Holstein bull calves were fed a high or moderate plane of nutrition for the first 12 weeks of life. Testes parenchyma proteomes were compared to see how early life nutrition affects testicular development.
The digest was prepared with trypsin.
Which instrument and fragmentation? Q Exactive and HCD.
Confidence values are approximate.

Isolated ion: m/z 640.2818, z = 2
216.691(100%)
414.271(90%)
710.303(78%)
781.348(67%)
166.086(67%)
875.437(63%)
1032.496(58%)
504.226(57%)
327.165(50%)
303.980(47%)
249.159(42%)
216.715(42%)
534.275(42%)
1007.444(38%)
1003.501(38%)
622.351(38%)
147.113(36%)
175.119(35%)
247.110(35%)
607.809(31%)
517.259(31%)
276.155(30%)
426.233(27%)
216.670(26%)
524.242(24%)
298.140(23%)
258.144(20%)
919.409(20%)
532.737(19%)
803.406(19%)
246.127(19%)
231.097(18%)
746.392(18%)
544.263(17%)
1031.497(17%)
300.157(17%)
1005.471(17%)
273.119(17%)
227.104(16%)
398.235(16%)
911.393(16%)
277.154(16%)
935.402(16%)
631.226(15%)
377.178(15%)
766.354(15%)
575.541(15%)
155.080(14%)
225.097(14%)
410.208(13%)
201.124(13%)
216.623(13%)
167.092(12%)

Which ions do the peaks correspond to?
175.119 -> y1 +R | 377.178 -> y3 +SD | 524.242 -> y4 +F | 710.303 -> y6 +AD | 781.348 -> y7 +A | 1007.444 -> y9 +PE | 504.226 -> y9^2+ | 532.737 -> y10^2+ +G | 273.119 -> b4 | 298.140 -> internal PEA

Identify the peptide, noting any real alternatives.
ASGGPEAADFSDR - confident, 99%